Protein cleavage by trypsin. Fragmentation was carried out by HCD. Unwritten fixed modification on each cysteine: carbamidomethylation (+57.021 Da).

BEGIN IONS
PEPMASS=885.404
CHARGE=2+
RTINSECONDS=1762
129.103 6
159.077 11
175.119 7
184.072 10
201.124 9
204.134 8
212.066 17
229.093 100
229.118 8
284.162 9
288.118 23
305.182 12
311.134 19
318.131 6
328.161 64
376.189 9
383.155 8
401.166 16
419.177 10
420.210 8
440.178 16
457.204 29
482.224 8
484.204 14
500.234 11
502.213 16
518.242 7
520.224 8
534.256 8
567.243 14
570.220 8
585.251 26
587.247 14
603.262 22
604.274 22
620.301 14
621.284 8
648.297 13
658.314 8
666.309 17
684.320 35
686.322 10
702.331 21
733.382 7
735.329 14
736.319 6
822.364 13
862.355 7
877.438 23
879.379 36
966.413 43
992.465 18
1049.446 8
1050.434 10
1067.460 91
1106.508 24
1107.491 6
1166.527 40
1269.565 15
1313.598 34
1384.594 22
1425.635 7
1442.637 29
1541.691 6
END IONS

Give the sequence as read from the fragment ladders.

The precursor appears at m/z 885.404 with charge 2+; its neutral mass is 1768.793 Da.

Beginning at water plus a proton (19.018), read the y ions from the C-terminus:
y2 204.134: +185.116 = possibly G + K
y3 305.182: +101.048 = T
y4 420.210: +115.028 = D
y5 534.256: +114.046 = N
y6 648.297: +114.041 = N
y7 735.329: +87.032 = S
y8 822.364: +87.035 = S
y9 879.379: +57.015 = G
y10 966.413: +87.034 = S
y11 1067.460: +101.047 = T
y12 1166.527: +99.067 = V
y13 1313.598: +147.071 = F
y14 1442.637: +129.039 = E
Last y ion to MH+: 327.16 = a gap, left open

Series: b; read from: N-terminus; start: a proton (1.007):
b2 229.093: +228.086 = possibly M + P, or N + N
b3 328.161: +99.068 = V
b4 457.204: +129.043 = E
b5 604.274: +147.070 = F

Result: [228.086]VEFVTSGSSNNDT[185.116], incomplete where a mass is shown.

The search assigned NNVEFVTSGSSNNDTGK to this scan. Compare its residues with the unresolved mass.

- NN: calculated 228.086, observed 228.086
- GK: calculated 185.116, observed 185.116
Calculated mass 1768.786 Da; observed 1768.793 Da.

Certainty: 99%
Assignments: y1-H2O (129.103), internal TG (159.077), internal VT (201.124), y2 (204.134), b2-NH3 (212.066), b2 (229.093), internal VE (229.118), y3 (305.182), b3-NH3 (311.134), b3 (328.161), internal VEF (376.189), y4 (420.210), b4-NH3 (440.178), b4 (457.204), y5 (534.256), b5-NH3 (587.247), b5 (604.274), y6 (648.297), b6-NH3 (686.322), y7 (735.329), y8 (822.364), y9-NH3 (862.355), y9 (879.379), y10 (966.413), y11-H2O (1049.446), y11-NH3 (1050.434), y11 (1067.460), y12 (1166.527), y13 (1313.598), y14 (1442.637)